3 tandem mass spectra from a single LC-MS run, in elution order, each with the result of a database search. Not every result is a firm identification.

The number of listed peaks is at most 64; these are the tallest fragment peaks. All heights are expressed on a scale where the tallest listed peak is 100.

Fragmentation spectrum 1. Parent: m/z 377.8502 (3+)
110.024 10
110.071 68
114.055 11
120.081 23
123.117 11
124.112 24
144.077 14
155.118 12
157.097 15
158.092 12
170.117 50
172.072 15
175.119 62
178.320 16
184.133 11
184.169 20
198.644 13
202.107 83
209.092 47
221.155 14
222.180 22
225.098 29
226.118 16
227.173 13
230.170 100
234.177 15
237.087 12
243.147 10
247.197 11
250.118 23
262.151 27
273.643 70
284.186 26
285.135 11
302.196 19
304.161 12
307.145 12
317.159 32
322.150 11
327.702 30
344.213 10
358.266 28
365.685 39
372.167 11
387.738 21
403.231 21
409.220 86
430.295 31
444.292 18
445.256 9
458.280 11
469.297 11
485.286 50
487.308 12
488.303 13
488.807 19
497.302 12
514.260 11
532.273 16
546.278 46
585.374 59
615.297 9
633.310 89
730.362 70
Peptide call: unknown

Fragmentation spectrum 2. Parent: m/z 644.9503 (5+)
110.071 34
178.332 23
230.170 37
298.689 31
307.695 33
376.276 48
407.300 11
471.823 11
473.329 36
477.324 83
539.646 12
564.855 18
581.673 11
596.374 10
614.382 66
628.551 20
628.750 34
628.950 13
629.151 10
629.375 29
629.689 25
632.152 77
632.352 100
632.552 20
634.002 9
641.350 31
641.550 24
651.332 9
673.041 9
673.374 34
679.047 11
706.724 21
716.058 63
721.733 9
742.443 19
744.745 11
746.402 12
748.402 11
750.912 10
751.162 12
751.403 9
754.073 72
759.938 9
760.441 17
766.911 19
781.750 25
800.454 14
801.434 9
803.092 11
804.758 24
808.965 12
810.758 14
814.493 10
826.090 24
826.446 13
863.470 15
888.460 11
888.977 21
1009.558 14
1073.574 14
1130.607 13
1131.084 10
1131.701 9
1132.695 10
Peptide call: [TMT6plex]-K[TMT6plex]LLEGEESRLESGMQNM[Oxidation]SIHTK[TMT6plex]
How sure: 99%
PTMs: a TMT 6/10/11-plex tag on the N-terminus, a TMT 6/10/11-plex tag on K1, oxidation on M17 and a TMT 6/10/11-plex tag on K22; Chemical formula: C128[13C]12H237N34[15N]3O44S2; Error: -1.5 ppm; Source protein: Keratin, type II cytoskeletal 8 (KRT8, P05787)
Peaks accounted for:
y1	376.28
y2	477.32
y3	614.38
y3 2+	307.70
y5	814.49
b3 2+	407.30
b4 2+	471.82
b6 2+	564.86
b7 2+	629.38
b11 3+	581.67
b13 3+	629.69
b14 2+	1009.56
b14 3+	673.37
b15 2+	1073.57
b15 3+	716.06
b16 2+	1130.61
b16 3+	754.07
b17 3+	803.09
y3-H2O	596.37
y3-H2O 2+	298.69
p-CH4SO 5+	632.15
p-H2O 5+	641.35
p-NH3 5+	641.55
H immonium	110.07
cleaved tag	230.17
p-CH4SO 5+ M+1	632.35
p-CH4SO 5+ M+2	632.55

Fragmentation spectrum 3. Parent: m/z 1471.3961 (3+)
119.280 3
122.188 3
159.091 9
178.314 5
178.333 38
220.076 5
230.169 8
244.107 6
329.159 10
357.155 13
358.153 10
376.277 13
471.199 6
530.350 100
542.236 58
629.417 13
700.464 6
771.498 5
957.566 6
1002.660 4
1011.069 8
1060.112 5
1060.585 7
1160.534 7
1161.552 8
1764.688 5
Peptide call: [Acetyl]-AGWNAYIDNLMADGTC[Carbamidomethyl]QDAAIVGYK[TMT6plex]DSPSVWAAVPGK[TMT6plex]
How sure: 90%
PTMs: acetylation on the N-terminus, carbamidomethylation on C16, a TMT 6/10/11-plex tag on K25 and a TMT 6/10/11-plex tag on K37; Chemical formula: C191[13C]8H301N47[15N]2O60S2; Error: +0.1 ppm; Source protein: Profilin-1 (PFN1, P07737)
Peaks accounted for:
y1	376.28
y3	530.35
y4	629.42
y5	700.46
y6	771.50
y7	957.57
y16 2+	1060.11
b3	357.16
b4	471.20
b5	542.24
b10	1160.53
a3	329.16
int(GW)	244.11
int(GWN)	358.15
W immonium	159.09
cleaved tag	230.17

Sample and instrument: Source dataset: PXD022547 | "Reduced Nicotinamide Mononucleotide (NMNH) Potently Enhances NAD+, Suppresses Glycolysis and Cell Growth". Taxonomy: Homo sapiens. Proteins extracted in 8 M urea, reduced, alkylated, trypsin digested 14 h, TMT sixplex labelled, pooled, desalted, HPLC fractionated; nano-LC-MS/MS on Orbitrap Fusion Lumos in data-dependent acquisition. Recorded for this sample: material: cultured cells. Protein cleavage by trypsin. Instrument used: Orbitrap Fusion Lumos. Fragmentation used: HCD.